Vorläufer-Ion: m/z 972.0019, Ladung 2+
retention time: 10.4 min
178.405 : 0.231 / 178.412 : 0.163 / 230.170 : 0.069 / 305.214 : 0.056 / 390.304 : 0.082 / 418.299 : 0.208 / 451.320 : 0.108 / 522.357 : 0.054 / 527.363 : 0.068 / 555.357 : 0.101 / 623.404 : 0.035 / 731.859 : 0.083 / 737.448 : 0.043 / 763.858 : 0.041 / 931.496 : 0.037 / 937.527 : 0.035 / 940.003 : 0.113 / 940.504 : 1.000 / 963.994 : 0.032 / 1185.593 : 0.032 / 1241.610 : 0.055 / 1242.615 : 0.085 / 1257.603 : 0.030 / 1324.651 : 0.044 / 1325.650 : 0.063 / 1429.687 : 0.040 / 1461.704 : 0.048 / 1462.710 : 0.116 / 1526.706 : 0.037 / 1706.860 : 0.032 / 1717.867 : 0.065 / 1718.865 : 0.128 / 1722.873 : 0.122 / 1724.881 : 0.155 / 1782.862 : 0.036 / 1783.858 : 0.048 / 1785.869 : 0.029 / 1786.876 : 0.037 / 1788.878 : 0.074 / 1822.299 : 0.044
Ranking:
#1 [TMTpro]-IHM[Oxidation]GSC[Carbamidomethyl]AENTAK[TMTpro], secure, 99%
Mods: a TMTpro tag on the N-terminus, oxidation on M3, carbamidomethylation on C6 and a TMTpro tag on K12; Error: -0.3 ppm; Intensity explained: 31%; Organism: Homo sapiens; Neutral mass: 1941.989 Da; Order taken from the database: G4-C6, A7-E8
Labelled peaks:
451.32  y1
522.36  y2
623.40  y3
737.45  y4
937.53  y6
1241.61  y9
418.30  b1
555.36  b2
1324.65  y10-CH4SO
1461.70  y11-CH4SO
390.30  a1
527.36  a2
940.00  p-CH4SO++
305.21  whole tag
1242.62  y9 M+1
1325.65  y10-CH4SO M+1

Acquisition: The sample derives from Homo sapiens. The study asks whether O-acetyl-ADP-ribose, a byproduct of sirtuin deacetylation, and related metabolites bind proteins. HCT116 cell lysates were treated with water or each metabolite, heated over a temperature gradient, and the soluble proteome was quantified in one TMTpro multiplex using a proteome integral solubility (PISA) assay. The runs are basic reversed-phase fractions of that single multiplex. Digestion of the proteins employed trypsin. Spectra from Orbitrap Fusion Lumos, fragmentation method HCD.